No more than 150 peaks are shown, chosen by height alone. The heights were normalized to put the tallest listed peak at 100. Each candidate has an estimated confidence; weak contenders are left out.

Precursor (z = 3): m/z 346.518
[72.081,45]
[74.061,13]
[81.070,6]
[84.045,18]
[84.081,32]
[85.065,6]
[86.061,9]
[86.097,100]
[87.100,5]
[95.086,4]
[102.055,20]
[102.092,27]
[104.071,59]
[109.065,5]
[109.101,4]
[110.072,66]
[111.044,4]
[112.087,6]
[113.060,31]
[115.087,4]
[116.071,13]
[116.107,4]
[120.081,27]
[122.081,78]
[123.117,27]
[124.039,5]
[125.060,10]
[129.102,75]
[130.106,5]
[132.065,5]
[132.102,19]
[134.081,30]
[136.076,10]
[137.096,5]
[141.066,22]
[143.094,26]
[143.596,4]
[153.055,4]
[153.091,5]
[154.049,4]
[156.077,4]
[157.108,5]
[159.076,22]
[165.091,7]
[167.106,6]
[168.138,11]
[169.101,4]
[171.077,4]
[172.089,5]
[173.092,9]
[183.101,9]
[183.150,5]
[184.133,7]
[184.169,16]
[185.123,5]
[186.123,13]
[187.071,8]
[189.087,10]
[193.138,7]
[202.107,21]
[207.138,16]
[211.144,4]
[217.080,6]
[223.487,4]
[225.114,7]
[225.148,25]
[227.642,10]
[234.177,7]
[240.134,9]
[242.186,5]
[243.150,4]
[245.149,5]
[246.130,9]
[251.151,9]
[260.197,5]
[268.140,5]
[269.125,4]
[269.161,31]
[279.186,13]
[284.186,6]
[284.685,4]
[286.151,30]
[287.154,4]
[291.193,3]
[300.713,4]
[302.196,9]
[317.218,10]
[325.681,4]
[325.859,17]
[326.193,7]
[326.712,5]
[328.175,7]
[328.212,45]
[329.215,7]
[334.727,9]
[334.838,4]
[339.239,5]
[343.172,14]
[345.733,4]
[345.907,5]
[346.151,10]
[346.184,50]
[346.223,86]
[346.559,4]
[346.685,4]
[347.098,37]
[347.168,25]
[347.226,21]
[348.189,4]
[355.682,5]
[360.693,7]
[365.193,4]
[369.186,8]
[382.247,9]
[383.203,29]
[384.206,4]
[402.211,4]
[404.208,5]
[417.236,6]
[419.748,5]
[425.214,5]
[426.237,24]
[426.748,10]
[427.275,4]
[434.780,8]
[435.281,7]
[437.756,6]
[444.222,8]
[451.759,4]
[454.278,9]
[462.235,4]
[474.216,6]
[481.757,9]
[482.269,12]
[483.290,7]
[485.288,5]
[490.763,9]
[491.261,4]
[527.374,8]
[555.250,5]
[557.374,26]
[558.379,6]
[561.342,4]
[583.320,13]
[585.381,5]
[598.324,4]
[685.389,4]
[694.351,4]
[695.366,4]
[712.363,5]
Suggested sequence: GERPDTIHL
Reliability: near certain
Other candidates: n/a
Modifications: none; Molecular formula: C44H72N14O15; Backbone bonds with an ion: 8 of 8; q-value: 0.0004; Species: Homo sapiens; Neutral mass: 1036.532 Da
Ion assignments: 74.061 imm(T), 84.045 imm(E-H2O), 86.097 imm(L/I), 87.100 imm(L/I) isotope, 102.055 imm(E), 110.072 imm(H), 112.087 imm(R-NH3), 132.102 y1, 159.076 a2, 172.089 b3^2, 187.071 b2, 251.151 y2-H2O, 269.125 b5-H2O^2, 269.161 y2, 343.172 b3, 348.189 y6^2, 365.193 internal-ERP-H2O, 369.186 internal-RPD, 382.247 y3, 383.203 internal-ERP, 384.206 internal-ERP isotope, 417.236 y7-H2O^2, 426.237 y7^2, 481.757 y8-H2O^2, 483.290 y4, 490.763 y8^2, 491.261 y8^2 isotope, 555.250 b5, 598.324 y5, 695.366 y6

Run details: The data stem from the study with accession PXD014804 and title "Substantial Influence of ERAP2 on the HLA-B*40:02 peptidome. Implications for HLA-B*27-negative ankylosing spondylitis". organism=Homo sapiens. Sample details: strain: HMy2.C1R transfected with HLA-B*40:02; material: B lymphoblastoid cells; extract: HLA class I-bound peptides (W6/32 immunoaffinity, acid elution). No protease was used to prepare these peptides. The instrument in this experiment was Q Exactive; ions were fragmented by HCD.